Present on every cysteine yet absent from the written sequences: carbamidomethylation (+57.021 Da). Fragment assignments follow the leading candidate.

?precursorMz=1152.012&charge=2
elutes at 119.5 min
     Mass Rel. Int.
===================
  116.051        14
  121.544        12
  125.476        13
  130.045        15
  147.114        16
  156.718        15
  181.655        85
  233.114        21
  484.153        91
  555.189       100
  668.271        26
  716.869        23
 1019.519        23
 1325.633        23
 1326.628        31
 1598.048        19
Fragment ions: 147.11 is y1 | 1325.63 is y11 | 484.15 is b4 | 555.19 is b5 | 668.27 is b6 | 1326.63 is y11 M+1
Proposed sequence: (pyro)-QPCDALFYPEFSLWCGTTK
P(correct): 0.90
Runners-up: nothing close
PTMs: cyclisation to pyroglutamate on the N-terminus; Formula: C106H147N23O31S2; Calculated monoisotopic mass: 2302.0075 Da; Neutral mass: 2302.009 Da; Residues the ladder does not order: Q1-D4, F7-Y8, P9-T18

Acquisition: The sample was prepared from Mycobacterium tuberculosis H37Rv. The peptides come from proteins digested with trypsin. Measured on Orbitrap Eclipse.